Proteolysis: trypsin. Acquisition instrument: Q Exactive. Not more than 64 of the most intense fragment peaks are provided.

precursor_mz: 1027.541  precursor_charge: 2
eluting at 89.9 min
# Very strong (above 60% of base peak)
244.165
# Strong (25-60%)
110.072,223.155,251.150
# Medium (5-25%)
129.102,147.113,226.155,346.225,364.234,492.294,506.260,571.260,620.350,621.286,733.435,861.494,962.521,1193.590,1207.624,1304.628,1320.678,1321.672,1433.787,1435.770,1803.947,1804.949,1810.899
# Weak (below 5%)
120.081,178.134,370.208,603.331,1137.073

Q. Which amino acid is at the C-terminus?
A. Lysine, i.e. K.

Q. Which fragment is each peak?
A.
147.113  y(1)
244.165  y(2)
506.260  y(4)
621.286  y(5)
1193.590  y(10)
251.150  b(2)
364.234  b(3)
492.294  b(4)
620.350  b(5)
733.435  b(6)
861.494  b(7)
1207.624  b(10)
1433.787  b(12)
1810.899  b(15)
129.102  y(1)-H2O
226.155  y(2)-H2O
1304.628  y(11)-NH3
346.225  b(3)-H2O
603.331  b(5)-NH3
223.155  a(2)
370.208  int. LQQ
110.072  imm H
120.081  imm F

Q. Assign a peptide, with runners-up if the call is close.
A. HILQQLQTMNIIDFDPK, probability 0.99

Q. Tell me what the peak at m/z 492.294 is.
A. That peak, m/z 492.294, is b(4): the first 4 residues (HILQ), charge 1+.

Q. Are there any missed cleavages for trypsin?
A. Missed cleavages: none.